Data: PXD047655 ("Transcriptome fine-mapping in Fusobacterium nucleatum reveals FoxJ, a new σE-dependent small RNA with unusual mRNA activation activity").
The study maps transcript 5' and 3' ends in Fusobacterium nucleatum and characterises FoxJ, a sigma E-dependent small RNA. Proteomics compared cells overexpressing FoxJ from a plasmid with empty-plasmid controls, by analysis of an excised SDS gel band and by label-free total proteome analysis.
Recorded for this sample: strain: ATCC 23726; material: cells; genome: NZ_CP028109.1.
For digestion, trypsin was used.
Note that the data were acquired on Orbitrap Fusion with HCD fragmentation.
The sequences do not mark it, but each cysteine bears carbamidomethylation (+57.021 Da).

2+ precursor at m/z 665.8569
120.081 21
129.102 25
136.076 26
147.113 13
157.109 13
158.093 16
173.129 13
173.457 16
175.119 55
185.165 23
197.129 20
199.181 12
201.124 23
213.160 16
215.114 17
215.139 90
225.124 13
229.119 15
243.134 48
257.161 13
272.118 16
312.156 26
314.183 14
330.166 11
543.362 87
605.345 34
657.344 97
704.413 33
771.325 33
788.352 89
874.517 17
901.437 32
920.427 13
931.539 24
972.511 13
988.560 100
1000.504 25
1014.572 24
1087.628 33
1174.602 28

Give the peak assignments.
157.109 y1-H2O; 158.093 y1-NH3; 175.119 y1; 185.165 int LV-CO; 201.124 int LD-CO; 213.160 int LV; 215.114 y2-NH3; 229.119 int LD; 314.183 y3-NH3; 543.362 y5; 657.344 prec-NH3++; 771.325 b6-NH3; 788.352 b6; 901.437 b7; 972.511 a8; 1000.504 b8; 1014.572 y9; 1174.602 y10

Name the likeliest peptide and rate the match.
1) RCGWLDLVVGR	firm

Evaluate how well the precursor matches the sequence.
The theoretical value, m/z 665.8561, yields a relative error of +1.3 ppm.

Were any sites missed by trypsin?
After R1; 1 in total.

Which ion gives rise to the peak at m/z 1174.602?
Identity of m/z 1174.602: y10 - the last 10 residues (CGWLDLVVGR), charge 1+.

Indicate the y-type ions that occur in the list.
y1, y5, y9 and y10.